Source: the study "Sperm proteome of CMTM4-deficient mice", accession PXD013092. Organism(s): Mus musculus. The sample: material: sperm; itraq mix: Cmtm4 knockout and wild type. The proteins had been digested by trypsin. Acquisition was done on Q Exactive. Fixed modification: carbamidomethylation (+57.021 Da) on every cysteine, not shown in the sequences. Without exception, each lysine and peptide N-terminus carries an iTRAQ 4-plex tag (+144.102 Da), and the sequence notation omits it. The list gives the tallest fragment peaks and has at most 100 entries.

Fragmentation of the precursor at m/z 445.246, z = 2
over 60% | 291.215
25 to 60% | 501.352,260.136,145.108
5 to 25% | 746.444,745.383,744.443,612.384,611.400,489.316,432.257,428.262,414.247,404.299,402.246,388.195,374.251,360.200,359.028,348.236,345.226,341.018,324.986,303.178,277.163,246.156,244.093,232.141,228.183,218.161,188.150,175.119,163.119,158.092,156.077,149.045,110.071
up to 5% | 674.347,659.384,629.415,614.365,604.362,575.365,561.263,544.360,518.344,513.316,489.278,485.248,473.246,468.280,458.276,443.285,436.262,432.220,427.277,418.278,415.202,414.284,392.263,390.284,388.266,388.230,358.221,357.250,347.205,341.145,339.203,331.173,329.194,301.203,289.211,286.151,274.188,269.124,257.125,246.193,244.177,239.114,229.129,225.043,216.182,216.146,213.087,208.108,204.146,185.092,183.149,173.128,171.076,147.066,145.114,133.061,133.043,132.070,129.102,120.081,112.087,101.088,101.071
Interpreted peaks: 175.119 [y1+ +R]; 246.156 [y2+ +A]; 303.178 [y3+ +G]; 432.220 [y4+ +E]; 561.263 [y5+ +E]; 674.347 [y6+ +L]; 216.146 [b1+ +A]; 458.276 [b3+ +LE]; 158.092 [y1-NH3+]; 229.129 [y2-NH3+]; 286.151 [y3-NH3+]; 188.150 [a1+]; 112.087 [Imm-R-NH3]; 145.108 [tag ion]
Peptide: ALEEGAR
P(correct): 85%
Could also be: none in contention
Mods: only the fixed ones
Intensity explained: 16%
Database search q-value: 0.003
Organism: Mus musculus
Precursor neutral mass: 888.477 Da
Residues the ladder does not order: none